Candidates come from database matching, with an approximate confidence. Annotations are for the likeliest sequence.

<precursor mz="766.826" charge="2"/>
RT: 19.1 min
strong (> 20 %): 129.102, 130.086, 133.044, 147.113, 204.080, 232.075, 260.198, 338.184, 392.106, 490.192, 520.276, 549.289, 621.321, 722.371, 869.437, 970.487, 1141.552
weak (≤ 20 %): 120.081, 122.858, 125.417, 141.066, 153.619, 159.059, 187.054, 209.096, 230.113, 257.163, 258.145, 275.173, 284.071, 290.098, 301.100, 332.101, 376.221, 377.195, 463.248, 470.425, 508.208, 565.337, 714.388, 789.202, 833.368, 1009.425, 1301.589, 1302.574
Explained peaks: 147.113 -> y1 +K; 275.173 -> y2 +Q; 376.221 -> y3 +T; 463.248 -> y4 +S; 520.276 -> y5 +G; 621.321 -> y6 +T; 722.371 -> y7 +T; 869.437 -> y8 +F; 970.487 -> y9 +T; 1141.552 -> y11 +GN; 1301.589 -> y12 +C[Carbamidomethyl]; 232.075 -> b2 +C[Carbamidomethyl]A; 392.106 -> b3 +C[Carbamidomethyl]; 129.102 -> y1-H2O; 130.086 -> y1-NH3; 257.163 -> y2-H2O; 258.145 -> y2-NH3; 133.044 -> a1; 204.080 -> a2; 230.113 -> int TQ; 332.101 -> int C[Carbamidomethyl]GN; 120.081 -> F immonium
Candidates: {"C[Carbamidomethyl]AC[Carbamidomethyl]GNTFTTGSTQK": 0.99}
Modified residues: carbamidomethylation on C1 and carbamidomethylation on C3
Calculated mass: 1531.6395 Da
Explained intensity: 67%
Bond coverage: 11 of 13
Neutral mass: 1531.637 Da
Order not shown by the fragments: C1-A2, G4-N5

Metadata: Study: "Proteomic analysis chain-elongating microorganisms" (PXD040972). The sample was digested using trypsin. For these measurements the instrument was Q Exactive and fragmentation was done by HCD.